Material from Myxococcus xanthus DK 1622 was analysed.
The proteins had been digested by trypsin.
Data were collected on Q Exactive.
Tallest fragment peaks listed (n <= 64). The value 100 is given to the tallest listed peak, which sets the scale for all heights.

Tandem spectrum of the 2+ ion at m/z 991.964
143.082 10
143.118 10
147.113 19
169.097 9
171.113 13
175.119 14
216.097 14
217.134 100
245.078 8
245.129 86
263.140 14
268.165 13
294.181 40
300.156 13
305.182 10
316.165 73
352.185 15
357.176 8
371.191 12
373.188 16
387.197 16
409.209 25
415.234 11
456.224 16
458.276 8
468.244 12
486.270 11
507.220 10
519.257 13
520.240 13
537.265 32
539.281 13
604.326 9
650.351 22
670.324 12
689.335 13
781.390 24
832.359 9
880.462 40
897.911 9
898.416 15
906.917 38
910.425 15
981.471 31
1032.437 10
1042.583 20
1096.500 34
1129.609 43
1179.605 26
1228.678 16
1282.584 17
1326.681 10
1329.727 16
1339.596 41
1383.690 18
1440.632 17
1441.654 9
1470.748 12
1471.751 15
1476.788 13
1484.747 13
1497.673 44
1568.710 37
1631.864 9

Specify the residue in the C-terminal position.
Lysine, K.

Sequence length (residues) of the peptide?
Number of residues: 18.

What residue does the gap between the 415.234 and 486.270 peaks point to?
Subtraction gives 71.036, which matches the residue mass of alanine (A) (71.037).

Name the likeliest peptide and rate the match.
VAPFAGTGWDAEMIQDFK
Probability correct: 0.90

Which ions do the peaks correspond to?
m/z 147.113: y_1
m/z 294.181: y_2
m/z 409.209: y_3
m/z 537.265: y_4
m/z 650.351: y_5
m/z 781.390: y_6
m/z 910.425: y_7
m/z 981.471: y_8
m/z 1096.500: y_9
m/z 1282.584: y_10
m/z 1339.596: y_11
m/z 1440.632: y_12
m/z 1497.673: y_13
m/z 1568.710: y_14
m/z 906.917: y_16²⁺
m/z 171.113: b_2
m/z 268.165: b_3
m/z 415.234: b_4
m/z 486.270: b_5
m/z 519.257: y_4-H2O
m/z 520.240: y_4-NH3
m/z 897.911: y_16-H2O²⁺
m/z 898.416: y_16-NH3²⁺
m/z 143.118: a_2
m/z 458.276: a_5
m/z 169.097: int(AP)
m/z 216.097: int(GTG)
m/z 217.134: int(PF-CO)
m/z 245.129: int(PF)
m/z 316.165: int(APF)
m/z 357.176: int(IQD)
m/z 373.188: int(MIQ)
Apparently also in the isolation window: AALDETGFGELPIMAYSAK [z=2] - b_2 143.082, y_3 305.182, b_4 371.191, y_4 468.244, y_5 539.281, y_6 670.324, y_8 880.462, y_11 1179.605, y_12 1326.681, y_13 1383.690, y_14 1484.747